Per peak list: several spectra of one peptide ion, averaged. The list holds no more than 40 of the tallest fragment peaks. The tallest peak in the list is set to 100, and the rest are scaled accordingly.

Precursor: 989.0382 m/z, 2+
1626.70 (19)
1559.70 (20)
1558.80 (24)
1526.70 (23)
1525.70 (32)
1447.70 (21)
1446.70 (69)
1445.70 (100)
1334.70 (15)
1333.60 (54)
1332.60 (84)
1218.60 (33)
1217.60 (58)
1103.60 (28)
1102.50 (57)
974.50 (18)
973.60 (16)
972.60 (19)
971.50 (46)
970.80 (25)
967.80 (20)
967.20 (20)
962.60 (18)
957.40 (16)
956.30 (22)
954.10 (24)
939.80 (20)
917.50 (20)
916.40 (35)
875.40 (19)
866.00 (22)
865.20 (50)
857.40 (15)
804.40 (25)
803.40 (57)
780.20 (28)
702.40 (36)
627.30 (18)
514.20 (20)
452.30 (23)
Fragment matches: 452.30: y4, 702.40: y6 +HL, 803.40: y7 +T, 916.40: y8 +L, 1102.50: y10 +VS, 1217.60: y11 +D, 1332.60: y12 +D, 1445.70: y13 +L, 1558.80: y14 +I, 780.20: y14²⁺, 865.20: y16²⁺ +GL, 875.40: b8, 974.50: b9 +V, 1525.70: b14, 1626.70: b15 +T, 514.20: b5-H2O, 627.30: b6-H2O, 857.40: b8-H2O, 804.40: y7 isotope, 917.50: y8 isotope, 1103.60: y10 isotope, 1218.60: y11 isotope, 1333.60: y12 isotope, 1446.70: y13 isotope, 1526.70: b14 isotope, 1559.70: y14 isotope
Leading candidate: TFGLILDDVSLTHLTFGK (99%)
Intensity explained: 76%
Source protein: Prohibitin 1 (Phb1, P67779)
Residues: 160-177
Species: Rattus norvegicus

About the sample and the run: This one is from Rattus norvegicus. Fragmentation type: CID. The fragment scans are low resolution (about ±0.5 m/z).